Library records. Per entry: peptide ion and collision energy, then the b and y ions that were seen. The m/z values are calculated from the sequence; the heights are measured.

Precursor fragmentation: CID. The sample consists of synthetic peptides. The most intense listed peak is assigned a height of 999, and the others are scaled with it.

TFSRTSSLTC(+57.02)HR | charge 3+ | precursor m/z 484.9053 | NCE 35
175.119 = 40 y(1); 236.608 = 30 y(3)^2+; 249.123 = 80 b(2); 287.132 = 110 y(4)^2+; 312.178 = 70 y(2); 340.672 = 10 b(6)^2+; 343.674 = 100 y(5)^2+; 384.188 = 30 b(7)^2+; 387.190 = 40 y(6)^2+; 430.706 = 20 y(7)^2+;
440.730 = 40 b(8)^2+; 472.209 = 440 y(3); 491.254 = 10 b(9)^2+; 492.257 = 10 b(4); 559.280 = 30 y(9)^2+; 573.256 = 350 y(4); 593.304 = 20 b(5); 602.796 = 999 y(10)^2+; 639.798 = 20 b(11)^2+; 676.330 = 150 y(11)^2+;
680.336 = 40 b(6); 686.340 = 40 y(5); 767.368 = 90 b(7); 773.372 = 20 y(6); 880.452 = 80 b(8)

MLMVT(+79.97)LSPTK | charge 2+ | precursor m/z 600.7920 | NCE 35
245.132 = 370 b(2); 248.160 = 30 y(2); 345.213 = 300 y(3); 363.675 = 30 y(6)^2+; 376.172 = 250 b(3); 413.210 = 729 y(7)^2+; 432.245 = 599 y(4); 475.241 = 130 b(4); 478.730 = 420 y(8)^2+; 535.272 = 180 y(9)^2+;
545.329 = 210 y(5); 656.255 = 20 b(5); 726.343 = 360 y(6); 769.339 = 120 b(6); 825.412 = 529 y(7); 856.371 = 110 b(7); 953.424 = 20 b(8); 956.452 = 999 y(8); 1054.471 = 50 b(9); 1069.536 = 110 y(9)

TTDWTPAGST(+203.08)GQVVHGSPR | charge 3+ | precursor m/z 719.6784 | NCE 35
318.130 = 20 b(3); 504.209 = 30 b(4); 605.257 = 80 b(5); 652.353 = 110 y(6); 692.844 = 10 y(12)^2+; 776.889 = 539 y(14)^2+; 827.413 = 170 y(15)^2+; 920.453 = 70 y(16)^2+; 977.966 = 999 y(17)^2+

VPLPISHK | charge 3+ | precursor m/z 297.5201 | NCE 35
291.174 = 91 y(5)^2+; 347.716 = 182 y(6)^2+; 371.204 = 91 y(3); 396.242 = 999 y(7)^2+; 407.265 = 91 b(4); 581.341 = 45 y(5)

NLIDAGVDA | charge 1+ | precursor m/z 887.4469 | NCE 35
341.218 = 20 b(3); 432.209 = 60 y(5); 456.245 = 70 b(4); 527.282 = 60 b(5); 547.236 = 160 y(6); 584.304 = 100 b(6); 660.320 = 70 y(7); 683.372 = 999 b(7); 798.399 = 390 b(8)

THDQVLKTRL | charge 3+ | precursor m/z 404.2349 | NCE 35
195.129 = 122 y(3)^2+; 239.114 = 231 b(2); 259.176 = 49 y(4)^2+; 315.719 = 73 y(5)^2+; 354.141 = 122 b(3); 365.253 = 37 y(6)^2+; 389.251 = 512 y(3); 429.282 = 231 y(7)^2+; 482.199 = 85 b(4); 486.795 = 999 y(8)^2+;
517.346 = 353 y(4); 555.325 = 195 y(9)^2+; 581.268 = 183 b(5); 630.430 = 122 y(5); 694.352 = 37 b(6); 729.498 = 24 y(6)

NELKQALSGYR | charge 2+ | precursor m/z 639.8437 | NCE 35
244.093 = 170 b(2); 298.164 = 20 y(5)^2+; 338.182 = 20 y(2); 357.177 = 310 b(3); 395.204 = 120 y(3); 461.759 = 130 y(8)^2+; 482.236 = 250 y(4); 485.272 = 30 b(4); 518.301 = 789 y(9)^2+; 582.822 = 80 y(10)^2+;
595.320 = 250 y(5); 613.330 = 140 b(5); 666.357 = 440 y(6); 684.367 = 60 b(6); 794.416 = 999 y(7); 797.452 = 80 b(7); 884.484 = 40 b(8); 922.510 = 460 y(8); 941.505 = 10 b(9); 1035.595 = 160 y(9);
1104.568 = 30 b(10)

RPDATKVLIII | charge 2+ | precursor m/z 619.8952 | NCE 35
245.186 = 60 y(2); 254.161 = 40 b(2); 369.188 = 60 b(3); 384.722 = 20 b(7)^2+; 440.225 = 30 b(4); 441.264 = 100 b(8)^2+; 471.354 = 20 y(4); 497.806 = 450 b(9)^2+; 541.273 = 250 b(5); 541.845 = 40 y(10)^2+;
554.348 = 999 b(10)^2+; 570.422 = 20 y(5); 669.368 = 50 b(6); 768.436 = 20 b(7); 870.602 = 30 y(8); 881.520 = 90 b(8); 985.629 = 20 y(9); 994.604 = 140 b(9); 1107.688 = 40 b(10)

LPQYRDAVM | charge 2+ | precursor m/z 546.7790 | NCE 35
211.144 = 30 b(2); 249.127 = 40 y(2); 339.203 = 20 b(3); 387.201 = 20 b(6)^2+; 422.719 = 80 b(7)^2+; 441.711 = 90 y(7)^2+; 472.253 = 460 b(8)^2+; 490.237 = 999 y(8)^2+; 502.266 = 20 b(4); 591.292 = 40 y(5);
658.367 = 40 b(5); 754.355 = 130 y(6); 773.394 = 30 b(6); 844.431 = 110 b(7); 882.414 = 160 y(7); 943.500 = 230 b(8); 979.467 = 40 y(8)

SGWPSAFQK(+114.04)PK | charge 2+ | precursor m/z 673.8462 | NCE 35
244.166 = 40 y(2); 331.140 = 80 b(3); 428.193 = 20 b(4); 486.303 = 50 y(3); 508.780 = 999 y(8)^2+; 586.262 = 40 b(6); 601.819 = 150 y(9)^2+; 614.362 = 40 y(4); 630.330 = 20 y(10)^2+; 733.330 = 20 b(7);
761.430 = 100 y(5); 832.468 = 50 y(6); 861.389 = 20 b(8); 919.500 = 60 y(7); 1016.552 = 420 y(8); 1103.527 = 40 b(9)

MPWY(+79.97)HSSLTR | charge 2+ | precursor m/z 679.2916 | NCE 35
229.101 = 10 b(2); 276.167 = 60 y(2); 350.690 = 30 y(6)^2+; 389.251 = 20 y(3); 415.180 = 80 b(3); 472.205 = 30 y(7)^2+; 476.283 = 90 y(4); 485.170 = 10 b(7)^2+; 541.712 = 20 b(8)^2+; 563.315 = 160 y(5);
565.245 = 589 y(8)^2+; 592.236 = 20 b(9)^2+; 613.771 = 999 y(9)^2+; 658.209 = 240 b(4); 700.374 = 230 y(6); 795.268 = 60 b(5); 882.300 = 40 b(6); 943.403 = 170 y(7); 969.332 = 20 b(7); 1082.417 = 40 b(8);
1129.483 = 170 y(8); 1183.464 = 40 b(9); 1226.535 = 60 y(9)